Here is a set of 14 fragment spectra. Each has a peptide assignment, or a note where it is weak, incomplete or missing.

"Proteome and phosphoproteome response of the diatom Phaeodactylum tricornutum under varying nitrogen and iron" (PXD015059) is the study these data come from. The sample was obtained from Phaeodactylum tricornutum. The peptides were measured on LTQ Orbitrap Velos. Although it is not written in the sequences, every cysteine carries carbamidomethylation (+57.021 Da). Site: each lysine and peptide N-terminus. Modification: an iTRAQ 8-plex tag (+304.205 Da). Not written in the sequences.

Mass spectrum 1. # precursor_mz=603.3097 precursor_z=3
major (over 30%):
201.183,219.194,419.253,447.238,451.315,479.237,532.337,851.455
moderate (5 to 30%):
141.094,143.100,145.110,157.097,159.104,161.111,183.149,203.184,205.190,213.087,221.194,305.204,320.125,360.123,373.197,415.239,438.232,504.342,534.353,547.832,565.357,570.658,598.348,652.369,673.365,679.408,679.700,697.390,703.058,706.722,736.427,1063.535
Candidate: NIFGDPDM[Oxidation]M[Oxidation]K
ID confidence: firm, 99%
Elemental formula: C64[13C]14H126N18[15N]2O24S2
Error: -1.8 ppm
Matched intensity: 57%
Cleavages seen: 8 of 9
Order taken from the database: P6-D7
Fragment matches: 851.455 (b5); 451.315 (y1); 532.337 (b2); 419.253 (b1); 479.237 (y5++); 447.238 (y5-CH4SO++); 679.408 (b3); 213.087 (internal DP); 1063.535 (b7); 360.123 (internal PDM[Oxidation]); 598.348 (y2); 736.427 (b4); 534.353 (y2-CH4SO); 504.342 (a2); 320.125 (internal FGD); 373.197 (y3++)

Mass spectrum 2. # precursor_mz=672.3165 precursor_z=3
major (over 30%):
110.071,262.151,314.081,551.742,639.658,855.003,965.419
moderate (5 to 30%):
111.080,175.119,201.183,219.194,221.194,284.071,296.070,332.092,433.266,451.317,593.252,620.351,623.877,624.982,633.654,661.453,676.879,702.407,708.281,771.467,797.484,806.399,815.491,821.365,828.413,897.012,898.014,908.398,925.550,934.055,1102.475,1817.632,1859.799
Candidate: QTS[Phospho]VLHGSLDESDSR
ID confidence: tentative, 60%
Runners-up: QT[Phospho]SVLHGSLDESDSR [tentative, 40%]
Fragment matches for the first candidate: 262.151 (y2); 965.419 (y9); 639.658 (p-H3PO4+++); 110.071 (imm(H)); 551.742 (y10++); 815.491 (b5-H3PO4); 1102.475 (y10); 702.407 (b4-H3PO4); 708.281 (y6); 828.413 (b13-H3PO4++); 908.398 (y8); 593.252 (y5); 821.365 (y7); 175.119 (y1)

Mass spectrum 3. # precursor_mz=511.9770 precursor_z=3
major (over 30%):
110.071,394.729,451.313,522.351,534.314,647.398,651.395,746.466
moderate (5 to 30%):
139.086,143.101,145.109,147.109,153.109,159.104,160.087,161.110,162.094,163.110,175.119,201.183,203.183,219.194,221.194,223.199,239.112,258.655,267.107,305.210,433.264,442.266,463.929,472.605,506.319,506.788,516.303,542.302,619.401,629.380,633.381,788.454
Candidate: QTLVHEAK
ID confidence: firm, 99%
Elemental formula: C54[13C]14H116N18[15N]2O19
Error: -2.9 ppm
Matched intensity: 70%
Cleavages seen: 7 of 7
Order taken from the database: none
Fragment matches: 110.071 (imm(H)); 746.466 (b4); 647.398 (b3); 534.314 (b2); 522.351 (y2); 394.729 (y4++); 651.395 (y3); 451.313 (y1); 788.454 (y4); 433.264 (b1); 442.266 (b5++); 516.303 (b2-H2O); 506.788 (b6++); 619.401 (a3); 267.107 (internal HE); 305.210 (tag ion); 629.380 (b3-H2O); 239.112 (internal HE-CO); 633.381 (y3-H2O); 542.302 (b7++)

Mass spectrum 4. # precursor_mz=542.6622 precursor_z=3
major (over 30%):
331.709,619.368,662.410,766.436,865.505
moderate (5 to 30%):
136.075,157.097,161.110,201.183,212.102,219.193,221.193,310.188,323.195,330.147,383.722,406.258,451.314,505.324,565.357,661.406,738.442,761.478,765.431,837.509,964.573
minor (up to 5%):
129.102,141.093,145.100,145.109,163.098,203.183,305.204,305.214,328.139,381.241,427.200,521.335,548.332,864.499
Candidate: TVNFVVPNK
ID confidence: firm, 99%
Elemental formula: C61[13C]14H124N18[15N]2O19
Error: -7.0 ppm
Matched intensity: 80%
Cleavages seen: 8 of 8
Order taken from the database: none
Fragment matches: 662.410 (y3); 766.436 (b4); 619.368 (b3); 331.709 (y3++); 865.505 (b5); 565.357 (y2); 451.314 (y1); 964.573 (b6); 738.442 (a4); 761.478 (y4); 505.324 (b2); 406.258 (b1); 837.509 (a5); 323.195 (y3-NH3++); 212.102 (internal PN); 305.214 (tag ion); 381.241 (y4++); 548.332 (y2-NH3)

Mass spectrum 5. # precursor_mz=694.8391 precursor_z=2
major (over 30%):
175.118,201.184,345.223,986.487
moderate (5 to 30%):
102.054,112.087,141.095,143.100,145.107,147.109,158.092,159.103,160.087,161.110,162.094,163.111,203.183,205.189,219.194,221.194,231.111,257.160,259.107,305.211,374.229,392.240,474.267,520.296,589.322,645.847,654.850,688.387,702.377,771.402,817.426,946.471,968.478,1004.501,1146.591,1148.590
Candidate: SQS[Phospho]VEEAVR
ID confidence: firm, 99%
Elemental formula: C47[13C]7H94N16[15N]O23P
Error: -1.1 ppm
Matched intensity: 41%
Cleavages seen: 6 of 8
Order taken from the database: V4-E5, A7-V8
Fragment matches: 175.118 (y1); 345.223 (y3); 474.267 (y4); 158.092 (y1-NH3); 645.847 (p-H3PO4++); 392.240 (b1); 771.402 (y7-H3PO4); 589.322 (b3-H3PO4); 257.160 (y2-NH3); 817.426 (b5-H3PO4); 305.211 (tag ion); 112.087 (imm(R-NH3)); 946.471 (b6-H3PO4); 520.296 (b2); 702.377 (y6); 102.054 (imm(E)); 688.387 (b4-H3PO4)

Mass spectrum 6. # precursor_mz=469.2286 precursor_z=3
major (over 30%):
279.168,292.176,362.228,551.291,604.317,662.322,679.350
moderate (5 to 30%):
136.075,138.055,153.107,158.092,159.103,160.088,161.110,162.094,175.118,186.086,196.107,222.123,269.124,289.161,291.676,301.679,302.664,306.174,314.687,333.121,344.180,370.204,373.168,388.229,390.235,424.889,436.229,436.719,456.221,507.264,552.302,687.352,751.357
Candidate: GTS[Phospho]PQYNVR
ID confidence: fair, 80%
Runners-up: GT[Phospho]SPQYNVR [speculative, 15%]
Fragment matches for the first candidate: 551.291 (y4); 662.322 (y5-NH3); 679.350 (y5); 175.118 (y1); 388.229 (y3); 158.092 (y1-NH3); 136.075 (imm(Y)); 552.302 (y4 13C)

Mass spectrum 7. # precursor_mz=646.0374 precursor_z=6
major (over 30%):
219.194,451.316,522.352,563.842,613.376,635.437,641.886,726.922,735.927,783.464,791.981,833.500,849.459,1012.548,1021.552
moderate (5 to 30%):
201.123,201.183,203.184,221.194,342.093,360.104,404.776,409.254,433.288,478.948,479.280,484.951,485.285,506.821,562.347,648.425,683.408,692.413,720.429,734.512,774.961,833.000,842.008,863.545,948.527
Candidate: AKGFNVGTSLVEDDFVDTAKEVLAK picked at isotope +1
ID confidence: firm, 99%
Elemental formula: C146[13C]28H285N41[15N]4O52
Matched intensity: 78%
Cleavages seen: 16 of 24
Order taken from the database: A1-K2, L10-V11, E12-D14, F15-V16, D17-A19, E21-V22
Fragment matches: 522.352 (y2); 726.922 (b9-H2O++); 563.842 (b5++); 783.464 (b10-H2O++); 635.437 (y3); 791.981 (y9++); 451.316 (y1); 735.927 (b9++); 613.376 (b6++); 1012.548 (b14-H2O++); 1021.552 (b14++); 641.886 (b7++); 833.500 (b11-H2O++ 13C); 648.425 (y6++); 506.821 (b4++); 833.000 (b11-H2O++); 360.104 (internal EDD); 692.413 (b8++); 842.008 (b11++); 863.545 (y5); 683.408 (b8-H2O++); 342.093 (internal EDD-H2O); 201.123 (internal SL); 433.288 (b3++); 562.347 (internal KE); 404.776 (b2++)

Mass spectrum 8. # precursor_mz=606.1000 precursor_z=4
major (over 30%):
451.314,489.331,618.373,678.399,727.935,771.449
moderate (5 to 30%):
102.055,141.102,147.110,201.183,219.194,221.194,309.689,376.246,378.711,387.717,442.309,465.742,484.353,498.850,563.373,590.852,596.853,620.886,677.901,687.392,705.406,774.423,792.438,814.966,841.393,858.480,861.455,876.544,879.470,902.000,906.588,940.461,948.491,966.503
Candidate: ALESSSSVDDELKK picked at isotope +1
ID confidence: firm, 99%
Elemental formula: C83[13C]21H178N25[15N]3O36
Matched intensity: 74%
Cleavages seen: 13 of 13
Order taken from the database: none
Fragment matches: 678.399 (y6++); 451.314 (y1); 618.373 (b3); 771.449 (y8++); 489.331 (b2); 727.935 (y7++); 620.886 (y5++); 814.966 (y9++); 376.246 (b1); 442.309 (y2++); 948.491 (b7-H2O); 563.373 (y4++); 902.000 (y11++); 705.406 (b4); 774.423 (b5-H2O); 498.850 (y3++); 861.455 (b6-H2O); 687.392 (b4-H2O); 102.055 (imm(E)); 792.438 (b5); 858.480 (y10++); 966.503 (b7); 879.470 (b6)

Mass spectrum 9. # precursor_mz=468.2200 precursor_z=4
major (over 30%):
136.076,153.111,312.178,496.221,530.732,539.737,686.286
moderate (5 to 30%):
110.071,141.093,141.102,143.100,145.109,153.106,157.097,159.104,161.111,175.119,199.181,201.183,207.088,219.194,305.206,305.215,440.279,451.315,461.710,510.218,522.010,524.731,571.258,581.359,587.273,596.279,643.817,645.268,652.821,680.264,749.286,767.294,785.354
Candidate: YILSS[Phospho]HVDGSDHR
ID confidence: fair, 75%
Runners-up: YILS[Phospho]SHVDGSDHR [speculative, 25%]
Fragment matches for the first candidate: 312.178 (y2); 136.076 (imm(Y)); 496.221 (y4-H2O); 539.737 (y10-H3PO4++); 686.286 (y6); 581.359 (b2); 596.279 (y11-H3PO4++); 785.354 (y7); 645.268 (y11++); 440.279 (a1); 175.119 (y1); 461.710 (y8++); 571.258 (y5); 305.215 (tag ion); 110.071 (imm(H)); 652.821 (y12-H3PO4++)

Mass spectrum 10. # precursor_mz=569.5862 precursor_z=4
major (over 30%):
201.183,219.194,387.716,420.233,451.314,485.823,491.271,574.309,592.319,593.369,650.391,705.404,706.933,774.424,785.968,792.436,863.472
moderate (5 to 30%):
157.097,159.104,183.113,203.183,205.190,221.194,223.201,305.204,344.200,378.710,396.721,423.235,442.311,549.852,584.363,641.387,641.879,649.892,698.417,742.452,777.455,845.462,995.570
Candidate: DATLSALNSQSKK
ID confidence: firm, 99%
Elemental formula: C77[13C]21H171N26[15N]3O31
Error: -6.8 ppm
Matched intensity: 72%
Cleavages seen: 12 of 12
Order taken from the database: none
Fragment matches: 650.391 (y6++); 592.319 (b3); 593.369 (y5++); 451.314 (y1); 863.472 (b6); 485.823 (y3++); 574.309 (b3-H2O); 491.271 (b2); 785.968 (y9++); 774.424 (b5-H2O); 705.404 (b4); 792.436 (b5); 706.933 (y7++); 420.233 (b1); 845.462 (b6-H2O); 777.455 (y9-NH3++); 641.879 (y6-NH3++); 549.852 (y4++); 742.452 (y8++); 442.311 (y2++); 698.417 (y7-NH3++); 584.363 (y5-H2O++); 641.387 (y6-H2O++)

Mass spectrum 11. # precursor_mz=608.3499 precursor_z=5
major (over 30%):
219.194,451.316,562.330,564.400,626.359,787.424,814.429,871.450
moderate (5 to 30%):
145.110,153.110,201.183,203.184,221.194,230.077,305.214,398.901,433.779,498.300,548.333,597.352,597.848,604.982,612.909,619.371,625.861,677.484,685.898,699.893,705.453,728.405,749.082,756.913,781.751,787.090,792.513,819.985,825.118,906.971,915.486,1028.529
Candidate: EKEQAGFGGDNAKDIIK picked at isotope +1
ID confidence: firm, 98%
Elemental formula: C106[13C]28H222N34[15N]4O40
Matched intensity: 77%
Cleavages seen: 15 of 16
Order taken from the database: E1-K2
Fragment matches: 787.424 (b14+++); 451.316 (y1); 564.400 (y2); 626.359 (b6++); 814.429 (b10++); 871.450 (b11++); 562.330 (b4++); 699.893 (b7++); 597.848 (b5++); 498.300 (b3++); 612.909 (y5++); 548.333 (internal KD); 792.513 (y4); 433.779 (b2++); 906.971 (b12++); 819.985 (y10++); 728.405 (b8++); 749.082 (b13+++); 825.118 (b15+++); 305.214 (tag ion); 677.484 (y3); 756.913 (b9++); 705.453 (y7++); 619.371 (internal AKD); 230.077 (internal DN)

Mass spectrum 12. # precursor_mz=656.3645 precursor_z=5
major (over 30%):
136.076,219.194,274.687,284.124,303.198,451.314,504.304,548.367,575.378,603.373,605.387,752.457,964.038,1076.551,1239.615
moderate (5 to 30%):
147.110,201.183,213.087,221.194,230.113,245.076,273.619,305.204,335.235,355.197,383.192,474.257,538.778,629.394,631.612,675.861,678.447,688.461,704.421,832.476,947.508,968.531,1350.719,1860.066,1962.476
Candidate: AGAVTQDEYLAAKPDAVSEFGPK picked at isotope +1
ID confidence: firm, 99%
Elemental formula: C126[13C]21H234N35[15N]3O45
Matched intensity: 79%
Cleavages seen: 13 of 22
Order taken from the database: A1-A3, L10-K13, P14-V17, S18-E19
Fragment matches: 548.367 (y2); 451.314 (y1); 274.687 (y2++); 603.373 (b4); 504.304 (b3); 136.076 (imm(Y)); 605.387 (y3); 964.038 (b13++); 1076.551 (b8); 575.378 (a4); 284.124 (internal PDA); 303.198 (y3++); 752.457 (y4); 1239.615 (b9); 383.192 (internal PDAV); 704.421 (b5); 1350.719 (y10); 968.531 (y6); 245.076 (internal DE); 832.476 (b6); 688.461 (internal LAAK); 213.087 (internal PD); 947.508 (b7); 675.861 (y10++); 230.113 (internal TQ)

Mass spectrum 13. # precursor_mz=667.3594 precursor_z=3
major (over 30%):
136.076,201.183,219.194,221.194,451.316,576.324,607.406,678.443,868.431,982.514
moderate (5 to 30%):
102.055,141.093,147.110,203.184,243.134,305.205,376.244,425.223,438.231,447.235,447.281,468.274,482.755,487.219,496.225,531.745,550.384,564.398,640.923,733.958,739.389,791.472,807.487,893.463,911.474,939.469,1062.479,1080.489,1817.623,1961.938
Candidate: YTAS[Phospho]TTALEAGVK
ID confidence: tentative, 45%
Runners-up: YT[Phospho]ASTTALEAGVK [speculative, 25%]; YTAST[Phospho]TALEAGVK [speculative, 20%]
Fragment matches for the first candidate: 451.316 (y1); 678.443 (y4); 607.406 (y3); 136.076 (imm(Y)); 982.514 (b7-H3PO4); 807.487 (y5); 102.055 (imm(E)); 1080.489 (b7); 550.384 (y2); 1062.479 (b7-H2O); 911.474 (b6-H3PO4); 468.274 (b1)

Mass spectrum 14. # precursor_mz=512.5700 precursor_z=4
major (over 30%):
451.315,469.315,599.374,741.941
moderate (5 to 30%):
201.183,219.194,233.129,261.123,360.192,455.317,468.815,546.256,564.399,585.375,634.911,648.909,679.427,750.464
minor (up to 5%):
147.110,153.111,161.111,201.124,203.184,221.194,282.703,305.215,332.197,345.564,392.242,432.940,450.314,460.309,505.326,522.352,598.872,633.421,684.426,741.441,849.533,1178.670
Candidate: SLKPYVADIK picked at isotope +1
ID confidence: firm, 99%
Elemental formula: C74[13C]21H160N21[15N]3O24
Matched intensity: 79%
Cleavages seen: 8 of 9
Order taken from the database: P4-Y5
Fragment matches: 469.315 (b3++); 451.315 (y1); 599.374 (b5++); 741.941 (b8++); 750.464 (y4); 233.129 (internal PY-CO); 564.399 (y2); 679.427 (y3); 648.909 (b6++); 261.123 (internal PY); 546.256 (internal PYVAD); 360.192 (internal PYV); 282.703 (y2++); 849.533 (y5); 684.426 (b7++); 305.215 (tag ion); 505.326 (b2); 392.242 (b1); 460.309 (b3-H2O++)